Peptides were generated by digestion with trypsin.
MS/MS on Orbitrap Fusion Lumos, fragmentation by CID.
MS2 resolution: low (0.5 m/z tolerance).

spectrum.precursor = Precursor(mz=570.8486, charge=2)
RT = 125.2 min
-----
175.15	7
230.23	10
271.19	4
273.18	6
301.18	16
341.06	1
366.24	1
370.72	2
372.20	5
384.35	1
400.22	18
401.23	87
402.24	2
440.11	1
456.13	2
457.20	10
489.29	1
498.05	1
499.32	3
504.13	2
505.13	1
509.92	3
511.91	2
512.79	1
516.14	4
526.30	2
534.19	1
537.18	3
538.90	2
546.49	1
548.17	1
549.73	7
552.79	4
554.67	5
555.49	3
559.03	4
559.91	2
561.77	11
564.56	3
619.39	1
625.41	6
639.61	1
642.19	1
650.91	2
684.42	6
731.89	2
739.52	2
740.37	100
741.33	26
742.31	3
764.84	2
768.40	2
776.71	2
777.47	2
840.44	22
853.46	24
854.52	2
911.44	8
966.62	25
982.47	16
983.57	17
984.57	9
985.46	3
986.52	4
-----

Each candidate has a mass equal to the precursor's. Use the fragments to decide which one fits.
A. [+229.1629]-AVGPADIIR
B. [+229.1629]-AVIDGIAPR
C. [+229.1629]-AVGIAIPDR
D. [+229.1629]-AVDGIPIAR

Answer: A

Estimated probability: 99%
Assigned peaks:
- 175.15: y1
- 271.19: y2-NH3
- 273.18: a1
- 301.18: b1
- 372.20: a2
- 400.22: b2
- 401.23: y3
- 402.24: y3 M+1
- 457.20: b3
- 499.32: y4-NH3
- 516.14: y4
- 561.77: precursor-H2O 2+
- 625.41: b5
- 684.42: y6
- 740.37: b6
- 840.44: y8
- 853.46: b7
- 854.52: b7 M+1
- 966.62: b8